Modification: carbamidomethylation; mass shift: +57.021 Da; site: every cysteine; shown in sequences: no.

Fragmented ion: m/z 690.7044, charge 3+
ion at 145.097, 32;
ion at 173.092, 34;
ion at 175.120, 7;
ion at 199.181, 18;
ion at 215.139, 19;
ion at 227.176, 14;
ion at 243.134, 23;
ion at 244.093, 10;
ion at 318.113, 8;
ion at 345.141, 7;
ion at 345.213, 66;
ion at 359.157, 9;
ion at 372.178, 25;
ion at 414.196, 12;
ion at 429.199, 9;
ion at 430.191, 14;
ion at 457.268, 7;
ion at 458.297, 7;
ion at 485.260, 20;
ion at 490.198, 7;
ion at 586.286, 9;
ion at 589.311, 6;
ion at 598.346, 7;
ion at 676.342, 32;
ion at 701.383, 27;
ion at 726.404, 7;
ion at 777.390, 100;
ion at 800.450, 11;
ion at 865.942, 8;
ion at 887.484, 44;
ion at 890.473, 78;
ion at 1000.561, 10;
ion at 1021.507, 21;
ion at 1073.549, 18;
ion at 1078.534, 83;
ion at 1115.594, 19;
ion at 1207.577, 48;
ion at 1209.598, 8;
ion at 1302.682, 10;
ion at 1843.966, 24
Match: LEEILQTQDISVNEIPTK
How sure: 0.99
PTMs: none; Molecular formula: C90H152N22O33; Precursor mass error: +1.0 ppm; Bond coverage: 12 of 17; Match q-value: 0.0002; Protein: Nesprin-1-like isoform X1 (LOC113497210, A0A7E5VVT2); Residues: 9517-9534; Precursor neutral mass: 2069.091 Da; Residues whose order the peaks leave open: L1-E2, T7-Q8, N13-E14, P16-K18
Peaks accounted for: 345.213 (y3), 458.297 (y4), 701.383 (y6), 800.450 (y7), 887.484 (y8), 1000.561 (y9), 1115.594 (y10), 243.134 (b2), 372.178 (b3), 485.260 (b4), 598.346 (b5), 726.404 (b6), 215.139 (a2), 457.268 (a4), 345.141 (internal TQD), 430.191 (internal SVNE)

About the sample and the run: Organisms in this study: Spodoptera frugiperda and Trichoplusia ni. Sample details: strain: High Five; material: cells; extract: tryptic peptides, high pH reversed-phase prefractionated; method: MaxQuant Andromeda peak list, HCD FTMS. Digested with trypsin. These are deconvoluted peaks, so an ion of higher charge, the precursor included, can appear at its 1+ m/z.